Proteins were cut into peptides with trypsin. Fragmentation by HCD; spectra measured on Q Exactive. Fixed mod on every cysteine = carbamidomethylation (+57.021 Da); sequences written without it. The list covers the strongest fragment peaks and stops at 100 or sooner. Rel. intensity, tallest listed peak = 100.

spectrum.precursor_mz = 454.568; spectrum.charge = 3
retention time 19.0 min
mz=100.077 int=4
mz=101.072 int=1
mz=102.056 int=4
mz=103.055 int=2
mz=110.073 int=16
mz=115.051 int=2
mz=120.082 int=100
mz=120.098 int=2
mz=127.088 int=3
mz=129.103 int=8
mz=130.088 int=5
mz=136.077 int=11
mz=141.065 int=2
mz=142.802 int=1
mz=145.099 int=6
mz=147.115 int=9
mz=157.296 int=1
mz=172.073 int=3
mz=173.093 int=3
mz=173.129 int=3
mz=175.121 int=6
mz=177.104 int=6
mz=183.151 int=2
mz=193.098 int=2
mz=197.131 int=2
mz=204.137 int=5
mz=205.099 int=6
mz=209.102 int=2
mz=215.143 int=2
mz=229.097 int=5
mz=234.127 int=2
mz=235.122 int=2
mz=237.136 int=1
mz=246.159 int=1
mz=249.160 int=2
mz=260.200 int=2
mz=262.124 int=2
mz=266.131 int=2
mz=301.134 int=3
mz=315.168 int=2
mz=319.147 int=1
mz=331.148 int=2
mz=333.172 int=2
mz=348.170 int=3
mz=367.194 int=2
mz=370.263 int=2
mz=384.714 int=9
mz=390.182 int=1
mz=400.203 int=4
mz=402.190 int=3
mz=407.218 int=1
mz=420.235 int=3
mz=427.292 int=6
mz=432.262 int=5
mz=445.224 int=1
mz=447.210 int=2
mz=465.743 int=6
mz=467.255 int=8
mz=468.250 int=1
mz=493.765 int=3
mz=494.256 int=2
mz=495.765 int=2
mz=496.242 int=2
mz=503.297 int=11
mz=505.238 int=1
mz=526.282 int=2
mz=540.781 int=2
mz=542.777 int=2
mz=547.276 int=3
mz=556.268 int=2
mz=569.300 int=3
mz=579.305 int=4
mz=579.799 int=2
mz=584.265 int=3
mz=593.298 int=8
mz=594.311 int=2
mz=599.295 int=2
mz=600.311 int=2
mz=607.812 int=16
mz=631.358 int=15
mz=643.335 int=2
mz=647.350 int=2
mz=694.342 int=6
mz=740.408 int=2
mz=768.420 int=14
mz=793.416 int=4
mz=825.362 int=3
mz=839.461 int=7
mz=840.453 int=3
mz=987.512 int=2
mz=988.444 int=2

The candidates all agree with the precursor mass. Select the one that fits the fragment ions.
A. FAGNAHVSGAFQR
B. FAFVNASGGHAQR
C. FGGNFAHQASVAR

C

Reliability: 99%
What each peak is:
  101.072 imm. Q
  110.073 imm. H
  115.051 internal-GG
  120.082 imm. F
  172.073 internal-GN
  175.121 y1
  177.104 a2
  205.099 b2
  229.097 internal-GGN
  234.127 a3
  246.159 y2
  262.124 b3
  384.714 y7 2+
  390.182 internal-GNFA
  420.235 y8 2+
  432.262 y4
  493.765 y9 2+
  503.297 y5
  579.305 y11 2+
  599.295 y12-NH3 2+
  607.812 y12 2+
  631.358 y6
  768.420 y7
  839.461 y8